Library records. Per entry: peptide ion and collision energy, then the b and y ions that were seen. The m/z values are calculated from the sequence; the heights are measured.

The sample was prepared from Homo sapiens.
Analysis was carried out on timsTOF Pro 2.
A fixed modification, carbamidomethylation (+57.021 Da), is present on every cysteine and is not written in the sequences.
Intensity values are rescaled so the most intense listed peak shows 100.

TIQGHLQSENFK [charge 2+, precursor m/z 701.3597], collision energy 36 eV
294.181:36 = y2, 537.267:33 = y4, 537.278:49 = b5, 624.299:54 = y5, 650.362:100 = b6, 752.357:17 = y6, 778.421:36 = b7, 865.441:31 = y7, 865.453:44 = b8, 994.495:40 = b9,
1002.500:14 = y8, 1059.522:31 = y9, 1108.538:24 = b10, 1187.580:41 = y10

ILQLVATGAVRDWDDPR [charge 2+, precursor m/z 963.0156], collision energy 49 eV
272.172:100 = y2, 387.199:66 = y3, 688.305:58 = y5, 803.332:51 = y6, 1122.699:37 = b11, 1653.859:43 = b15

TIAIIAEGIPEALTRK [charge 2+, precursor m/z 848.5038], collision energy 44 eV
286.176:85 = b3, 399.260:70 = b4, 512.344:100 = b5, 517.346:46 = y4, 588.383:48 = y5, 717.425:32 = y6, 769.445:16 = b8, 814.478:86 = y7, 927.562:16 = y8, 984.584:59 = y9,
1113.626:41 = y10, 1184.663:44 = y11, 1297.747:47 = y12

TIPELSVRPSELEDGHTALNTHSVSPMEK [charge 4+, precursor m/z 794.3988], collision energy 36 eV
441.234:32 = b4, 504.249:73 = y4, 591.281:23 = y5, 690.349:73 = y6, 777.381:100 = y7, 880.944:95 = b16^2, 1080.550:71 = b20^2, 1242.615:55 = y11, 1566.801:79 = b14

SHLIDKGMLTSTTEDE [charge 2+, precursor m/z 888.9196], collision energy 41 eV
338.182:100 = b3, 451.266:86 = b4, 493.178:60 = y4, 594.225:65 = y5, 681.257:42 = y6, 751.410:33 = b7, 782.305:45 = y7, 882.450:15 = b8, 995.534:33 = b9, 1096.582:21 = b10,
1183.614:25 = b11, 1284.662:77 = b12, 1385.709:23 = b13

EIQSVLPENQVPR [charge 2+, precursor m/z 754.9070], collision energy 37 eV
272.172:25 = y2, 371.193:23 = b3, 371.240:26 = y3, 458.225:12 = b4, 557.293:16 = b5, 613.342:31 = y5, 670.377:36 = b6, 742.384:18 = y6, 767.430:10 = b7, 839.437:100 = y7,
952.521:64 = y8, 1051.589:15 = y9, 1138.574:17 = b10, 1138.621:33 = y10, 1237.642:16 = b11, 1266.680:20 = y11

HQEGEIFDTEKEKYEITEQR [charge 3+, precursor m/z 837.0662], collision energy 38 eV
266.125:62 = b2, 303.178:23 = y2, 533.268:48 = y4, 581.231:36 = b5, 646.352:66 = y5, 694.315:39 = b6, 722.323:44 = b12^2, 775.394:57 = y6, 786.370:59 = b13^2, 834.907:50 = y13^2,
841.384:56 = b7, 908.442:63 = y14^2, 938.458:39 = y7, 956.411:49 = b8, 1039.489:69 = b17^2, 1058.016:13 = y17^2, 1066.553:38 = y8, 1122.537:100 = y18^2, 1168.040:58 = b19^2, 1186.501:51 = b10,
1186.566:58 = y19^2

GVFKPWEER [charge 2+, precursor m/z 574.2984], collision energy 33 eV
304.162:60 = y2, 304.166:30 = b3, 619.283:28 = y4, 716.336:100 = y5, 844.431:39 = y6, 844.435:19 = b7, 991.500:45 = y7

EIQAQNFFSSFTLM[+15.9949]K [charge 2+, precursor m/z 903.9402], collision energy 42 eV
294.148:56 = y2, 371.193:54 = b3, 407.232:62 = y3, 442.230:94 = b4, 508.280:50 = y4, 570.288:41 = b5, 655.348:100 = y5, 684.331:41 = b6, 742.380:24 = y6, 829.412:49 = y7,
831.400:52 = b7, 976.481:49 = y8, 978.468:38 = b8, 1065.500:83 = b9, 1123.549:72 = y9, 1237.592:50 = y10, 1365.651:57 = y11, 1400.648:37 = b12, 1436.688:29 = y12